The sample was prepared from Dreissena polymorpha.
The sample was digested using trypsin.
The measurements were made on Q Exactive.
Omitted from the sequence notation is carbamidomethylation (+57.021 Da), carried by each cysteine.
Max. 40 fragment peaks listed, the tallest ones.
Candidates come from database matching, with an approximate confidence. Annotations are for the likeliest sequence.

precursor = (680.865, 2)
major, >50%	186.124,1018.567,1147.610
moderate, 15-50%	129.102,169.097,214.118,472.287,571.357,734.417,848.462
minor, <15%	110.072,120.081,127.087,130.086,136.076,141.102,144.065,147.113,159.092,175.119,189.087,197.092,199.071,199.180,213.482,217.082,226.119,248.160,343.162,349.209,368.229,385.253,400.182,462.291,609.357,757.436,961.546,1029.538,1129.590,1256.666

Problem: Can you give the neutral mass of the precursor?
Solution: Result 1359.715 Da; calc: (m/z − 1.00728) × 2.

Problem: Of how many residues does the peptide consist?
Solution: 12 residues long.

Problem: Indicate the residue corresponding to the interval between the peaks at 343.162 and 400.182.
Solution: gap=57.020; residue=glycine (G); residue mass=57.021

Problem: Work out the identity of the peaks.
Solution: 136.076 is imm(Y) | 175.119 is y1 | 186.124 is a2 | 197.092 is b2-17 | 214.118 is b2 | 343.162 is b3 | 368.229 is y3-17 | 385.253 is y3 | 400.182 is b4 | 472.287 is y4 | 571.357 is y5 | 734.417 is y6 | 848.462 is y7 | 961.546 is y8 | 1018.567 is y9 | 1129.590 is y10-18 | 1147.610 is y10

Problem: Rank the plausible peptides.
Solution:
* NVEGLNYVSPIR 99%

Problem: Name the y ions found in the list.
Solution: y1, y3, y4, y5, y6, y7, y8, y9 and y10.

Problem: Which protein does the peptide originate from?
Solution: Dipeptidyl peptidase 1 (DPMN_120443, A0A9D4JS42), residues 241 to 252.

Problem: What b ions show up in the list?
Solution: b2, b3 and b4.

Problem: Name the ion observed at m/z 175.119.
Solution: You are looking at y1 at m/z 175.119, which corresponds to the last residue (R), charge 1+.